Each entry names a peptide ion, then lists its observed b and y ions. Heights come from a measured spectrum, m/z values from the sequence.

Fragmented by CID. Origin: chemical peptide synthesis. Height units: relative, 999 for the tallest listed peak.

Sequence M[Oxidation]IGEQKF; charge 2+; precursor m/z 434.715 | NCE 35
166.086 190 y1+
261.127 270 b2+
294.181 120 y2+
318.148 60 b3+
352.176 90 b6++
361.198 40 y6++
422.240 140 y3+
447.191 90 b4+
551.282 60 y4+
575.249 140 b5+
608.304 999 y5+
703.344 230 b6+
721.388 50 y6+

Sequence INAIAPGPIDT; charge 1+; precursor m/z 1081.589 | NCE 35
445.229 30 y4+
502.251 10 y5+
599.304 999 y6+
637.367 10 b7+
670.341 340 y7+
783.425 10 y8+
847.504 80 b9+
854.462 20 y9+
962.531 60 b10+

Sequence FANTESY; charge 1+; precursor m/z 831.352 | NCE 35
269.113 32 y2+
333.156 107 b3+
398.156 54 y3+
434.203 172 b4+
499.203 75 y4+
563.246 999 b5+
613.246 140 y5+
650.278 559 b6+
684.284 21 y6+

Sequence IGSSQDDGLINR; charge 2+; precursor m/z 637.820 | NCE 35
258.145 75 b3+
289.162 492 y2+
345.177 45 b4+
402.246 790 y3+
465.736 149 y8++
473.235 89 b5+
509.252 149 y9++
515.330 134 y4+
552.768 388 y10++
572.352 939 y5+
581.278 283 y11++
588.262 253 b6+
687.378 581 y6+
703.289 298 b7+
760.311 30 b8+
802.405 999 y7+
873.395 149 b9+
930.464 432 y8+
986.479 134 b10+
1017.496 268 y9+
1100.522 60 b11+
1104.528 134 y10+
1161.549 194 y11+

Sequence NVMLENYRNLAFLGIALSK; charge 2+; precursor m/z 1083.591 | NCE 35
345.159 40 b3+
347.229 110 y3+
418.266 310 y4+
458.243 60 b4+
460.284 20 y9++
516.826 20 y10++
531.350 90 y5+
567.772 40 b9++
573.848 80 y11++
587.286 40 b5+
588.372 430 y6+
624.314 120 b10++
651.898 150 y12++
659.832 320 b11++
701.456 350 y7+
733.430 450 y13++
789.909 120 b13++
790.451 330 y14++
818.419 629 b14++
848.524 430 y8+
854.973 80 y15++
864.392 60 b7+
874.961 180 b15++
910.480 210 b16++
911.515 160 y16++
919.561 270 y9+
967.022 30 b17++
977.035 290 y17++
1010.538 120 b18++
1020.493 200 b8+
1026.569 30 y18++
1032.645 100 y10+
1134.536 130 b9+
1146.688 110 y11+
1247.620 430 b10+
1302.789 160 y12+
1318.657 999 b11+
1465.853 849 y13+
1578.810 799 b13+
1579.896 599 y14+
1635.831 320 b14+
1708.938 110 y15+
1748.915 569 b15+
1819.952 310 b16+
1822.022 60 y16+
1933.036 270 b17+
1953.063 20 y17+

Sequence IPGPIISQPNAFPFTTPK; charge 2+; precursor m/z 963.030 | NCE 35
345.213 24 y3+
365.218 119 b4+
446.261 12 y4+
478.302 214 b5+
560.295 48 y10++
591.386 166 b6+
593.329 24 y5+
624.325 12 y11++
667.841 12 y12++
678.419 36 b7+
690.382 476 y6+
724.383 24 y13++
780.925 48 y14++
806.477 274 b8+
829.451 143 y15++
837.451 95 y7+
857.962 214 y16++
903.530 24 b9+
906.488 844 y17++
908.488 107 y8+
1017.573 48 b10+
1022.531 24 y9+
1088.610 71 b11+
1119.583 999 y10+
1235.678 369 b12+
1247.642 178 y11+
1334.674 511 y12+
1447.758 155 y13+
1479.799 36 b14+
1580.847 36 b15+
1681.895 131 b16+
1714.916 95 y16+

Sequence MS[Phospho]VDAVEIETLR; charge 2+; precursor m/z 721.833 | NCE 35
288.203 40 y2+
299.046 20 b2+
380.714 10 y6++
389.251 170 y3+
398.115 20 b3+
430.248 10 y7++
465.766 20 y8++
513.141 90 b4+
518.293 460 y4+
523.280 10 y9++
572.814 60 y10++
584.179 70 b5+
631.377 420 y5+
656.313 60 y11++
683.247 80 b6+
760.420 999 y6+
812.290 60 b7+
859.488 440 y7+
925.374 30 b8+
930.525 160 y8+
1045.552 240 y9+
1054.416 30 b9+
1144.621 120 y10+
1155.464 20 b10+
1268.548 20 b11+

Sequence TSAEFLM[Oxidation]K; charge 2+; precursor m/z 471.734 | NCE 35
147.113 40 y1+
189.087 290 b2+
260.124 50 b3+
294.148 80 y2+
377.694 110 y6++
389.167 110 b4+
407.232 100 y3+
421.210 80 y7++
536.235 30 b5+
554.301 280 y4+
649.319 30 b6+
683.343 320 y5+
754.380 999 y6+
796.355 70 b7+
841.412 80 y7+